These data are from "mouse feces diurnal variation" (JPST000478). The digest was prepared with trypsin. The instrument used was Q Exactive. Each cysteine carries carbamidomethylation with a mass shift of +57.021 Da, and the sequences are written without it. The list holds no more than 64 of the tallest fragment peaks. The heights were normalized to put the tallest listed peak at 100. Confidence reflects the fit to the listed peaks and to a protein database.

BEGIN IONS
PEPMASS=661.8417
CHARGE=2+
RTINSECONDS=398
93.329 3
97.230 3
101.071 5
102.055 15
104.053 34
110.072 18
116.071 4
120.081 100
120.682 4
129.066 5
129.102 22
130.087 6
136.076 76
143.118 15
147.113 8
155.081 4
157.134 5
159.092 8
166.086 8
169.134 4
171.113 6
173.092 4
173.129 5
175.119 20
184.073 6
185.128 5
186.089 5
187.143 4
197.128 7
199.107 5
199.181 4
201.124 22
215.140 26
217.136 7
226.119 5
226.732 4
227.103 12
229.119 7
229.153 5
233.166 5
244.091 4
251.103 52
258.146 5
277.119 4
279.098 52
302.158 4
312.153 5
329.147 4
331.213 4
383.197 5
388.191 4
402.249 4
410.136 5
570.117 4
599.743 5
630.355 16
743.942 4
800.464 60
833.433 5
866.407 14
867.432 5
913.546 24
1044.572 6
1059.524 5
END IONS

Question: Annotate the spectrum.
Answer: 175.119 is y1+ +R, 402.249 is y3+ +NL, 630.355 is y5+ +VE, 800.464 is y7+ +GL, 913.546 is y8+ +L, 1044.572 is y9+ +M, 279.098 is b2+ +DY, 410.136 is b3+ +M, 251.103 is a2+, 143.118 is internal-LG-CO, 171.113 is internal-LG, 201.124 is internal-VE-CO, 229.119 is internal-VE, 244.091 is internal-EN, 102.055 is imm(E), 104.053 is imm(M), 136.076 is imm(Y)

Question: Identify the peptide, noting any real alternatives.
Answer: DYMLGLVENLR (0.99)

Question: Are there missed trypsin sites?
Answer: It has none.

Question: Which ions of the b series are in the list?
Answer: b2 and b3.